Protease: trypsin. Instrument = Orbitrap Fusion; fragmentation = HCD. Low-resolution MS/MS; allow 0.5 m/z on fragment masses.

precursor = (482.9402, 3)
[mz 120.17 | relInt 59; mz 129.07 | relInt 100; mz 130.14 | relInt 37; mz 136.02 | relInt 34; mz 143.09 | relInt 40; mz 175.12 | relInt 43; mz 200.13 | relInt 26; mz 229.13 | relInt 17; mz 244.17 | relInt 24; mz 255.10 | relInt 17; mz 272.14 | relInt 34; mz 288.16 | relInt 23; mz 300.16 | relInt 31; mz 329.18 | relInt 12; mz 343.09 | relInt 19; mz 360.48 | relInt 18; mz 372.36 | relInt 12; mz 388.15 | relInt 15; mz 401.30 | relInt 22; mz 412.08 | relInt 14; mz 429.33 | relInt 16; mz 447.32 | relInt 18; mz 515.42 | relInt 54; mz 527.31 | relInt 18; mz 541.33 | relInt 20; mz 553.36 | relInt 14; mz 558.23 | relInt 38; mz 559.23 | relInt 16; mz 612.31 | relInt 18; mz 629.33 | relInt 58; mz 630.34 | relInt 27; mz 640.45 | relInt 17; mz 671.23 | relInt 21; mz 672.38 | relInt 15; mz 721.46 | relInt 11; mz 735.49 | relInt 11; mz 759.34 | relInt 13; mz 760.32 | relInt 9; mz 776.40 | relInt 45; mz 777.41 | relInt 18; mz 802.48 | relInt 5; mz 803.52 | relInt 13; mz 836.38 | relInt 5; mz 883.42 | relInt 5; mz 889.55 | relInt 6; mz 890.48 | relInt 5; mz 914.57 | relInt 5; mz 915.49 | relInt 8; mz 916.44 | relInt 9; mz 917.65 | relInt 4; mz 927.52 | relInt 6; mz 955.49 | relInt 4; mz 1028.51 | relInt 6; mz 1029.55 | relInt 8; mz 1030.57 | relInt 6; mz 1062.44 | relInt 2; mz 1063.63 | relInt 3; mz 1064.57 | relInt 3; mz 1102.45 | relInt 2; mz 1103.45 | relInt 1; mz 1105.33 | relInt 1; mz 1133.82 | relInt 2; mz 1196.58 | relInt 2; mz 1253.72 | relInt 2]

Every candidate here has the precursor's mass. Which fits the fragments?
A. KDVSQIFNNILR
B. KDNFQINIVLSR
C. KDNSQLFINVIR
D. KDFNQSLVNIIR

A

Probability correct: 0.99
Fragment assignments: Imm-F = 120.17, y5 = 629.33, y4 = 515.42, y6 = 776.40, y1 = 175.12, b5 = 558.23, y5 iso1 = 630.34, b2 = 244.17, y2 = 288.16, y3 = 401.30, b6 = 671.23, b3 = 343.09, y5-NH3 = 612.31, y6 iso1 = 777.41, b5 iso1 = 559.23, y6-NH3 = 759.34, b8-NH3 = 915.49, y7 = 889.55, b9-H2O = 1028.51, b8-H2O = 914.57